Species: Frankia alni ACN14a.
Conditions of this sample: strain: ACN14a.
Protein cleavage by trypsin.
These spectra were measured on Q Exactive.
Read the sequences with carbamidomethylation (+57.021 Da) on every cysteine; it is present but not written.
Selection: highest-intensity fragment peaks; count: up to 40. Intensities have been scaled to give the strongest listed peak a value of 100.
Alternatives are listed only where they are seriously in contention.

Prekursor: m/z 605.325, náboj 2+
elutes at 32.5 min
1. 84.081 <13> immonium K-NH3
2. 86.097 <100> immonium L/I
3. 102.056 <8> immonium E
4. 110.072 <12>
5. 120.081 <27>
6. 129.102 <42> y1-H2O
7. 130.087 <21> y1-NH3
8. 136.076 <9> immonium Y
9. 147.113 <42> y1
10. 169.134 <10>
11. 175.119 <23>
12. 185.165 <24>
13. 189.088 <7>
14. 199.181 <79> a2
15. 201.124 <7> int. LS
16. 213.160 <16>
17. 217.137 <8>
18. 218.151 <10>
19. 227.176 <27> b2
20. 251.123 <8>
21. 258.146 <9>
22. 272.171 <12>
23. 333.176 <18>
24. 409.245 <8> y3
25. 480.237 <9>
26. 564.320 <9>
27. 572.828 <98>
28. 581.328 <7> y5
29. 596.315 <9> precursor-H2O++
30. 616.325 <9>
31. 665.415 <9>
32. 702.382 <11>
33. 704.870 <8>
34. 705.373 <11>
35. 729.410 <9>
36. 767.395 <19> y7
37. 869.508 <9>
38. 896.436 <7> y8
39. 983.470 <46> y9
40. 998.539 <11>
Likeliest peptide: LLSEGETAYVK (prob. 0.99)
Elemental formula: C54H88N12O19
Calculated monoisotopic mass: 1208.6289 Da
Share of listed intensity explained: 54%
Protein match: Transcriptional regulator (FRAAL4784, Q0RGG2)
Location: 130-140
Taxon: Frankia alni
Neutral mass: 1208.635 Da